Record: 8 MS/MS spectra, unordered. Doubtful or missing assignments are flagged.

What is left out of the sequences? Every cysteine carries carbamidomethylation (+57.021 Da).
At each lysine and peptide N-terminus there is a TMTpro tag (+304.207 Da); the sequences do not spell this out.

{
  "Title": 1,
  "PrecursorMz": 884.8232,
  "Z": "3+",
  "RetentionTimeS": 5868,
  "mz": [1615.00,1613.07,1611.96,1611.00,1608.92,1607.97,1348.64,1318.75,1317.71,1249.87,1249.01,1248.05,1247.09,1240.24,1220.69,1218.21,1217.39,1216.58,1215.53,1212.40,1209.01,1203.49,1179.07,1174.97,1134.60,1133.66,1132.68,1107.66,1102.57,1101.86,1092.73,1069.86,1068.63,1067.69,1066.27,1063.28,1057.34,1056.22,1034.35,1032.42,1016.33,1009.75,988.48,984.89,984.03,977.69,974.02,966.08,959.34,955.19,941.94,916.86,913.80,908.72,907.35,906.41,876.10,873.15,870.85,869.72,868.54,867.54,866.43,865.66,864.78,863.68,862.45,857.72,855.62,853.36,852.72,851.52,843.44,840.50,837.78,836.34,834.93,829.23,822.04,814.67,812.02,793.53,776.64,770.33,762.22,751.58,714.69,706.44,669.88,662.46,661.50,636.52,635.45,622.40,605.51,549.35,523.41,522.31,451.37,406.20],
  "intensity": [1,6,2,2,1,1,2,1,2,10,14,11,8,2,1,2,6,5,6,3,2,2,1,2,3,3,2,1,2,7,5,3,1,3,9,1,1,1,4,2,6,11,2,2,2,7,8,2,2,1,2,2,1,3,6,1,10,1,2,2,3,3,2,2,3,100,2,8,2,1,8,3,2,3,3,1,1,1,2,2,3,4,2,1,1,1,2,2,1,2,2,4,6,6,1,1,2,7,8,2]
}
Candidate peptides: {"TTDM[+15.9949]APSKETEMALAK": 0.99}
Calculated monoisotopic mass: 2651.4332 Da; Mass error: +5.5 ppm; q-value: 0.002; Residues whose order the peaks leave open: T2-D3, M4-A5, P6-E9, T10-E11
Peak assignments:
b1 406.20
y1 451.37
y2 522.31
y2 isotope 523.41
b3 622.40
y3 635.45
y4 706.44
b9 2+ 793.53
b5 840.50
y11 2+ 907.35
b11 2+ 908.72
b12 2+ 974.02
b13 2+ 1009.75
y13 2+ 1016.33
b14 2+ 1066.27
y7 1067.69
y7 isotope 1068.63
b15 2+ 1101.86

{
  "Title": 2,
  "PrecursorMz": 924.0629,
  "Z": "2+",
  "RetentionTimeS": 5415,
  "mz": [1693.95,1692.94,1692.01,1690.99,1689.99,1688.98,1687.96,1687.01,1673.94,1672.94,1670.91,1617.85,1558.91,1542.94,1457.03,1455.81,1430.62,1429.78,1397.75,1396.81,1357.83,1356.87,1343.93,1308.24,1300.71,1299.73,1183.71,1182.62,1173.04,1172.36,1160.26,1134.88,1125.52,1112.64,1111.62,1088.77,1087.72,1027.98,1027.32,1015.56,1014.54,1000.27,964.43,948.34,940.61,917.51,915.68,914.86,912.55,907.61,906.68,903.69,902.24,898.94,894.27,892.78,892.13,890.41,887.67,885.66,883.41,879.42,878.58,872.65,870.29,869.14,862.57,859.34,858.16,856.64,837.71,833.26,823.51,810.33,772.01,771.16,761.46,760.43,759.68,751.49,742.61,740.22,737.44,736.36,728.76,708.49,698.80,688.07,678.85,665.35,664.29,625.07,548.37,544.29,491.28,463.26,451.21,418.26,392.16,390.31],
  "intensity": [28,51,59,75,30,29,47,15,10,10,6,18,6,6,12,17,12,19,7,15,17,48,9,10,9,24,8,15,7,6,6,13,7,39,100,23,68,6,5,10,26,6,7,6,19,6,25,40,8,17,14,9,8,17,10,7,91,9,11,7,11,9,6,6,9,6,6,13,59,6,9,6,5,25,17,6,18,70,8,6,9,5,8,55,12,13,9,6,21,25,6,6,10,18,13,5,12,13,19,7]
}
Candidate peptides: {"SVGPDFGKK": 0.99}
Calculated monoisotopic mass: 1846.1134 Da; Mass error: -1.2 ppm; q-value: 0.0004; Residues whose order the peaks leave open: P4-D5
Peak assignments:
b1 392.16
y1 451.21
a2 463.26
b2 491.28
y4 2+ 544.29
b3 548.37
y7 2+ 678.85
b5 760.43
b5 isotope 761.46
b6 907.61
p-H2O 2+ 914.86
y3 940.61
b7 964.43
y4 1087.72
y4 isotope 1088.77
y6 1299.73
y6 isotope 1300.71
y7 1356.87
y7 isotope 1357.83
b8 1396.81
b8 isotope 1397.75
y8 1455.81

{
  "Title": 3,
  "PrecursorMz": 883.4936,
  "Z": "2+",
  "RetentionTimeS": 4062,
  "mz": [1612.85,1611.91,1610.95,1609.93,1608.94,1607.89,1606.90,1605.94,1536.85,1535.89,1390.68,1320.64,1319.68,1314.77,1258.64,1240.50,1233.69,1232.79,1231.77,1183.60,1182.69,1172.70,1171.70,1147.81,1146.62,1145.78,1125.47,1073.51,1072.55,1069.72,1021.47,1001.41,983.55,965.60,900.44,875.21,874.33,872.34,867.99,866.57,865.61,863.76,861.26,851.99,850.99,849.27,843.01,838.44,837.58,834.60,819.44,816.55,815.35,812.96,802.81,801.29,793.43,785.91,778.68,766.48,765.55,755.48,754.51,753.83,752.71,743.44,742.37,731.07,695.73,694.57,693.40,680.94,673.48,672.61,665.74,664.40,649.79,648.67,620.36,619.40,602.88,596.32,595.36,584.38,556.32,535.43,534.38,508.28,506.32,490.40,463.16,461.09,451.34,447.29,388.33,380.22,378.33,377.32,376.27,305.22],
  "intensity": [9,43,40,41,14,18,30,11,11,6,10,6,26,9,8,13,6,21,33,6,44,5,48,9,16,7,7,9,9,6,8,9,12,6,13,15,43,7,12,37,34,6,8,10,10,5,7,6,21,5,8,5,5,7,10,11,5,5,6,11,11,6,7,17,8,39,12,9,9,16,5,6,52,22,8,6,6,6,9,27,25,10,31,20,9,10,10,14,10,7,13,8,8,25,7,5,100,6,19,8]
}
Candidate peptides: {"AAHGCVTAVSGK": 0.99}
Calculated monoisotopic mass: 1764.9802 Da; Mass error: -4.3 ppm; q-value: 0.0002; Residues whose order the peaks leave open: G4-C5
Peak assignments:
b1 376.27
b1 isotope 377.32
b2 447.29
y1 451.34
y2-H2O 490.40
y2 508.28
a3 556.32
b3 584.38
y3 595.36
y3 isotope 596.32
y4 694.57
y4 isotope 695.73
y5 765.55
b5 801.29
y6 866.57
p-H2O 2+ 874.33
b6 900.44
y7 965.60
b7-H2O 983.55
b7 1001.41
b8 1072.55
b9 1171.70
b9 isotope 1172.70
y9 1182.69
y9 isotope 1183.60
b10 1258.64
y10 1319.68
y10 isotope 1320.64
y11 1390.68

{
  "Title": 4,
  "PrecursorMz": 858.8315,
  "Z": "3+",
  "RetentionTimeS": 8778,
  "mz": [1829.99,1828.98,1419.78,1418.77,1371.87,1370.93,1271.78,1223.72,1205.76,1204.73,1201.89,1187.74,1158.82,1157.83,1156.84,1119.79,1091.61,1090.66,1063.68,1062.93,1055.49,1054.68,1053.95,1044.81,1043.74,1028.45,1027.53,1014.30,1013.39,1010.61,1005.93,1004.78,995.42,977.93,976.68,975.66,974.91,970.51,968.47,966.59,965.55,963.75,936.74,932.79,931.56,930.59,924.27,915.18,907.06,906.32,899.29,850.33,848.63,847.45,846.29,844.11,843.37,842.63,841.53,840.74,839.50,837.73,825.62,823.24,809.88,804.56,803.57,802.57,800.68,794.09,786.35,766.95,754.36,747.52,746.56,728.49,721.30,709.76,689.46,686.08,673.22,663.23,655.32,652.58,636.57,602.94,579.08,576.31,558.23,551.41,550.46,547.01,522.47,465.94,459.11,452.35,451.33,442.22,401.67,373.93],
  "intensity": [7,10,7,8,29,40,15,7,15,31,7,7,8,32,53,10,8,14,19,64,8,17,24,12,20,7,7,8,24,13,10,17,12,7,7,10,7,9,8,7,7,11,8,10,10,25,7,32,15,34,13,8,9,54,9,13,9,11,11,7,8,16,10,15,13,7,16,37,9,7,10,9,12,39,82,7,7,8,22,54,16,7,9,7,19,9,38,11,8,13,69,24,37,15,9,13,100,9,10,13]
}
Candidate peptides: {"AEALIQLLDVNDNDPVVK": 0.99}
Calculated monoisotopic mass: 2573.4562 Da; Mass error: +6.4 ppm; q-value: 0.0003; Residues whose order the peaks leave open: A1-A3, N13-D14
Peak assignments:
y4 2+ 373.93
y1 451.33
y1 isotope 452.35
b7 2+ 522.47
y2 550.46
y2 isotope 551.41
b3 576.31
b8 2+ 579.08
y8 2+ 602.94
b9 2+ 636.57
y9 2+ 652.58
b10 2+ 686.08
b4 689.46
y4-H2O 728.49
y4 746.56
y4 isotope 747.52
b12 2+ 800.68
b5 802.57
b5 isotope 803.57
y12 2+ 823.24
b14-H2O 2+ 906.32
b14 2+ 915.18
b6 930.59
b6 isotope 931.56
b15 2+ 963.75
y6 975.66
y6 isotope 976.68
b16 2+ 1013.39
b7 1043.74
b7 isotope 1044.81
b17 2+ 1062.93
y7 1090.66
y7 isotope 1091.61
b8 1156.84
b8 isotope 1157.83
y8-NH3 1187.74
y8 1204.73
y8 isotope 1205.76
b9 1271.78
b10 1370.93
b10 isotope 1371.87
y10 1418.77
y10 isotope 1419.78
b14 1828.98
b14 isotope 1829.99

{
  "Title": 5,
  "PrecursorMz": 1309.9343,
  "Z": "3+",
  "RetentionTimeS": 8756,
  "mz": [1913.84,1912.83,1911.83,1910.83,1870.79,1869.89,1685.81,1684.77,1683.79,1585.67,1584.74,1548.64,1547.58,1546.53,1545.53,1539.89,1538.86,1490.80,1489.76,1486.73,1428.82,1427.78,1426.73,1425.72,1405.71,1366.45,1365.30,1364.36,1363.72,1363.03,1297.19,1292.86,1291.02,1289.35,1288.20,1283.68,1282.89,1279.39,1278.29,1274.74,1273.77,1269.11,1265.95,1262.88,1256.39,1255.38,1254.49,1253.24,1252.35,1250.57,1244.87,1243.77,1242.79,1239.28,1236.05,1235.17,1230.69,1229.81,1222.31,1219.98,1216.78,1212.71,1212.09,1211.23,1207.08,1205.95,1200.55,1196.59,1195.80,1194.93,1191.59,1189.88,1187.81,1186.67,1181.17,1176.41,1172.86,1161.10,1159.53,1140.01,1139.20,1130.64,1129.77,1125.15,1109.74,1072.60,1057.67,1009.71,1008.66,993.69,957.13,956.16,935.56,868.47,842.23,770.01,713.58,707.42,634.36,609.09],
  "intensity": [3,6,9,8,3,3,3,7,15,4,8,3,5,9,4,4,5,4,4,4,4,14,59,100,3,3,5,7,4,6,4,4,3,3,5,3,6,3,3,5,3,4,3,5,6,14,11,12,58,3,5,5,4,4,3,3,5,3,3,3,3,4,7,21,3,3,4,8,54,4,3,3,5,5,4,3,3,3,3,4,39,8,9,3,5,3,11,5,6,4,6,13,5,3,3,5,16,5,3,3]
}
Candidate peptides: {"ALM[+15.9949]DEEDMDDVVDADEYLIPQQGFFSSPSTSR": 0.60, "ALMDEEDM[+15.9949]DDVVDADEYLIPQQGFFSSPSTSR": 0.30}
Peak assignments for the leading candidate:
y6 634.36
y13 2+ 713.58
y8 868.47
b16 2+ 1057.67
y10 1072.60
b17 2+ 1139.20
b18 2+ 1195.80
y11 1200.55
y22 2+ 1222.31
b19 2+ 1252.35
b8 1255.38
b8 isotope 1256.39
y13 1425.72
y13 isotope 1426.73
y14 1538.86
y14 isotope 1539.89
b11 1584.74
b11 isotope 1585.67
b12 1683.79
b12 isotope 1684.77
b14 1869.89
b14 isotope 1870.79

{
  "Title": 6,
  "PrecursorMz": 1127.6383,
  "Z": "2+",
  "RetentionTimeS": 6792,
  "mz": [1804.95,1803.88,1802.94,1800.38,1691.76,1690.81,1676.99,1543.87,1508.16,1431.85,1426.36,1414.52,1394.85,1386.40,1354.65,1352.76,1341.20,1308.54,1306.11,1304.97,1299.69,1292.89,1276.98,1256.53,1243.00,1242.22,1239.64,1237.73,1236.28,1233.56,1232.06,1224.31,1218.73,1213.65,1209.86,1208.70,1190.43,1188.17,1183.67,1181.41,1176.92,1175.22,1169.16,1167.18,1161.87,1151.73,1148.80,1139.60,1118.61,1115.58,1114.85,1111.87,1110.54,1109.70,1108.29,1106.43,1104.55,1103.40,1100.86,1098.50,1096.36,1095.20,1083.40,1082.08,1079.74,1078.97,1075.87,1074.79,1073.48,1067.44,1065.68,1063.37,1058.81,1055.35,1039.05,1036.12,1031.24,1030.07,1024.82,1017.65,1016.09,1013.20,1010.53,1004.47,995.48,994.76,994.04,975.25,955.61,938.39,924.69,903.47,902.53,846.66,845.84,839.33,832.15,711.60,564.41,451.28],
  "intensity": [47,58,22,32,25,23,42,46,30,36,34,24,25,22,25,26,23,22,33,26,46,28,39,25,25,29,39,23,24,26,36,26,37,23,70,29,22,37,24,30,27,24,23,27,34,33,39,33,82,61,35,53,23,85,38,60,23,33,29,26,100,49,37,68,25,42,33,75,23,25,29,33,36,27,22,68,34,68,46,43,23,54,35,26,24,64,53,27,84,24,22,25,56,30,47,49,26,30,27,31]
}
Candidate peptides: {"TGDKECPFFIK": 0.98}
Calculated monoisotopic mass: 2253.2649 Da; Mass error: -1.3 ppm; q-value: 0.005; Residues whose order the peaks leave open: T1-D3, P7-F8
Peak assignments:
y1 451.28
y2 564.41
y3 711.60
y8 2+ 839.33
y5 955.61
b4 1010.53
y6 1115.58
p-H2O 2+ 1118.61
b5 1139.60
b6 1299.69
b8 1543.87
y8 1676.99
b9 1690.81
b9 isotope 1691.76
b10 1803.88
b10 isotope 1804.95

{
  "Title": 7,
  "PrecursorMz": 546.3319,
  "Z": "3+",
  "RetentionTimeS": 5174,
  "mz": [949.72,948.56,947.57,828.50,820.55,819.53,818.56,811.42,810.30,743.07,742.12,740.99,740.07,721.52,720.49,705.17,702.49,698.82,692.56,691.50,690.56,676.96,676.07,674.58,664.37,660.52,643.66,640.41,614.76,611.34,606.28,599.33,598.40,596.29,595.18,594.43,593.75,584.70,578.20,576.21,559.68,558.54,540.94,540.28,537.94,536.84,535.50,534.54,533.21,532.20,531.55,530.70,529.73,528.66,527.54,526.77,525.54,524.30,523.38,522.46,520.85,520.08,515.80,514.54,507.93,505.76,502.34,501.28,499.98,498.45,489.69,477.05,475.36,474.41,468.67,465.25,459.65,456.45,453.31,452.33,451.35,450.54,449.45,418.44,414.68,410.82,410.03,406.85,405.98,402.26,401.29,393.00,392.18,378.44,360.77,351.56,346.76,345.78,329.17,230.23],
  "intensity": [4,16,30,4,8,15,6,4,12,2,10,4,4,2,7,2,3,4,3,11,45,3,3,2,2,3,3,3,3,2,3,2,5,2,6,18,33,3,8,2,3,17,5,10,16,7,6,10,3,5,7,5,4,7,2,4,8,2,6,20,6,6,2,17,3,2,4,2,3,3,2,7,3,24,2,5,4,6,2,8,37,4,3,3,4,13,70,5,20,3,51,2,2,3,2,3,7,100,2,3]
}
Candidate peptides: {"GIGSTVQPAAK": 0.99}
Calculated monoisotopic mass: 1635.9805 Da; Mass error: -4.0 ppm; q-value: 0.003; Residues whose order the peaks leave open: G1-T5, P8-A9
Peak assignments:
y4 2+ 345.78
b6-H2O 2+ 401.29
y5 2+ 410.03
y1 451.35
y1 isotope 452.33
b7 2+ 474.41
y2 522.46
y2 isotope 523.38
b9 2+ 558.54
b10 2+ 593.75
y4 690.56
y4 isotope 691.50
b5 720.49
b5 isotope 721.52
y5 818.56
b6 819.53
b6 isotope 820.55
b7 947.57
b7 isotope 948.56

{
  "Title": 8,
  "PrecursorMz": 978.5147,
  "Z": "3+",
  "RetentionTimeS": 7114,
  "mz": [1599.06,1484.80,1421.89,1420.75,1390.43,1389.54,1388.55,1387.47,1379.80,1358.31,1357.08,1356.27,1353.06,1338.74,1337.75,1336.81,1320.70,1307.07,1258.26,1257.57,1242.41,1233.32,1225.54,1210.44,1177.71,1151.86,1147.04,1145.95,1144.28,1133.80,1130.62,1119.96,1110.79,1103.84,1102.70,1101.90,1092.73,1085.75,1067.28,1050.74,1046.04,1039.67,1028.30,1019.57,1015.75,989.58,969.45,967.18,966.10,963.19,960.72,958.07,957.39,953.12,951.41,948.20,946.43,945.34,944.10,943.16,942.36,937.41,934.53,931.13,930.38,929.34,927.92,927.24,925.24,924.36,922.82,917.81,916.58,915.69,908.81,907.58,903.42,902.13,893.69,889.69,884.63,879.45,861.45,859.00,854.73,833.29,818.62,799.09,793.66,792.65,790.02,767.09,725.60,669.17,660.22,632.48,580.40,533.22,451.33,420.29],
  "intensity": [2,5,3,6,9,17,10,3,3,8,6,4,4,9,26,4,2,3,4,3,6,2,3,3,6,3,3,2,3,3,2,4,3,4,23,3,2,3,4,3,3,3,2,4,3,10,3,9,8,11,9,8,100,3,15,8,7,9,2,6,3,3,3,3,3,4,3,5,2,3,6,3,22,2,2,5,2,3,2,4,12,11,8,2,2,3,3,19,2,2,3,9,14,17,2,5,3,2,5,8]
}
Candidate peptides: {"DLVTQQLPHLM[+15.9949]PSNCGLEEK": 0.99}
Calculated monoisotopic mass: 2932.5284 Da; Mass error: -2.1 ppm; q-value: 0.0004; Residues whose order the peaks leave open: L2-V3, T4-Q6, P8-H9, P12-N14, G16-E18
Peak assignments:
b1 420.29
y1 451.33
y2 580.40
b3 632.48
b9 2+ or y9 2+ 669.17
b10 2+ 725.60
b11 2+ 799.09
y5 879.45
y13 2+ 916.58
b6 989.58
y6 1039.67
b7 1102.70
b7 isotope 1103.84
b18 2+ 1177.71
y9-NH3 1320.70
b9 1336.81
y9 1337.75
y9 isotope 1338.74
y10 1484.80

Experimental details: The sample was prepared from Homo sapiens. Conditions of this sample: strain: HEK293A; material: cells; extract: streptavidin pulldown of biotinylated proteins; multiplexed conditions: Galphaq(Q209L)-TurboID, Galphaq(wild type)-TurboID, TurboID-CaaX control. Proteins were cut into peptides with trypsin. Which instrument and fragmentation? Orbitrap Fusion and CID. Fragments were measured at unit resolution, so match them within 0.5 m/z.